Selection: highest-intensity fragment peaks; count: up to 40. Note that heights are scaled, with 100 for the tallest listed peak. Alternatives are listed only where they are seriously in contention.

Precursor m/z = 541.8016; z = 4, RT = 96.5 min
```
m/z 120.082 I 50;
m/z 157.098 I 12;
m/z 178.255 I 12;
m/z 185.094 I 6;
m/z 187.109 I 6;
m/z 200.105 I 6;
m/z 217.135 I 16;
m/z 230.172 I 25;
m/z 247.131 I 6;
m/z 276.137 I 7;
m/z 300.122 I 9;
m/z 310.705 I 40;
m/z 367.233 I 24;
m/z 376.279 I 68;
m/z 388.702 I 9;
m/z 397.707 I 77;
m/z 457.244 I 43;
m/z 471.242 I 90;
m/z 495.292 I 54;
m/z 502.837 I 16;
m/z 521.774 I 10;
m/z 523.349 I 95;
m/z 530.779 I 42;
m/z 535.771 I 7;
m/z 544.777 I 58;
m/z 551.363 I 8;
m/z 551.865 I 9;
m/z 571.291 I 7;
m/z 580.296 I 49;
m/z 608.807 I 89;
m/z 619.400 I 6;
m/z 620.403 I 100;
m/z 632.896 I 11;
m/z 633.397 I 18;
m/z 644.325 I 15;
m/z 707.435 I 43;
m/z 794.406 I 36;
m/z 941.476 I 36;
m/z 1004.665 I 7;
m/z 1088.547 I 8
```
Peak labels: 376.28 is y1, 523.35 is y2, 620.40 is y3, 310.71 is y3++, 707.44 is y4, 367.23 is b1, 495.29 is b2, 794.41 is b5, 397.71 is b5++, 941.48 is b6, 471.24 is b6++, 1088.55 is b7, 544.78 is b7++, 580.30 is b8++, 608.81 is b9++, 644.33 is b10++, 388.70 is b5-H2O++, 535.77 is b7-H2O++, 571.29 is b8-H2O++, 157.10 is int. PS-CO, 185.09 is int. PS, 187.11 is int. VS, 200.11 is int. AGA, 276.14 is int. FAG, 300.12 is int. PSD, 120.08 is immonium F, 230.17 is whole tag
Shortlist:
* (+229.16)-HQPSDFFAGAAVSPFK(+229.16) (almost certain, 99%)
PTMs: a TMT 6/10/11-plex tag on the N-terminus and a TMT 6/10/11-plex tag on K16
Intensity explained: 83%
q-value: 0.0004
Species: Desulfitobacterium hafniense
Neutral mass: 2163.177 Da

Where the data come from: Organism of origin: Desulfitobacterium hafniense DCB-2. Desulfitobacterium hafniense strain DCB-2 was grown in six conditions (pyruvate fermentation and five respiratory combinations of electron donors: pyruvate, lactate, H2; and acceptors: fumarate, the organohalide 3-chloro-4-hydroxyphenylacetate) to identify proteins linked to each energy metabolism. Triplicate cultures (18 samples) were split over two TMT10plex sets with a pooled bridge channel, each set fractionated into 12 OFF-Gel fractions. Sample conditions: strain: DCB-2; material: cells; extract: OFF-Gel peptide fraction; fraction: 09. Proteins were proteolysed with trypsin. Fragmentation was carried out by HCD, with Orbitrap Fusion Lumos as the instrument.